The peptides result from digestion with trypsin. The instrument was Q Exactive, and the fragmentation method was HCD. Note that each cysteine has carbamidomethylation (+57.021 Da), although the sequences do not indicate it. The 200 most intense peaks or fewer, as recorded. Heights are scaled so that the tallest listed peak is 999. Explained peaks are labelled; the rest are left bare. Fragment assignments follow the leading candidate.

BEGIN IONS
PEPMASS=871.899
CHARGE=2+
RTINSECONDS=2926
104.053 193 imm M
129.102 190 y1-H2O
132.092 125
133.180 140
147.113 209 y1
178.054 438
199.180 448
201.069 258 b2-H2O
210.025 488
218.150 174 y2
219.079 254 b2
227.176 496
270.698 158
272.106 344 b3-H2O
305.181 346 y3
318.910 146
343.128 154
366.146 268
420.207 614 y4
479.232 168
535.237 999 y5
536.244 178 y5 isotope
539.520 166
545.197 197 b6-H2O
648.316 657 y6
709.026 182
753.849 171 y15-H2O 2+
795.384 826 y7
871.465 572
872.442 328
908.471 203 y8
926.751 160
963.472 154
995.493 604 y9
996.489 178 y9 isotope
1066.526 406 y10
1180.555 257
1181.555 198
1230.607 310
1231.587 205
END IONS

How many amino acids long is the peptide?
17 residues in total.

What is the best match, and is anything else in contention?
MSASDANASIFLN[Deamidated]DSAK, 99%

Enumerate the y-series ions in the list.
y1, y2, y3, y4, y5, y6, y7, y8, y9 and y10.

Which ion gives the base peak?
The ion y5 accounts for m/z 535.237: the last 5 residues (NDSAK), charge 1+.

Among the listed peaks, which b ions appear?
b2.

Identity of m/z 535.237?
m/z 535.237 is due to y5, that is, the last 5 residues (NDSAK), charge 1+.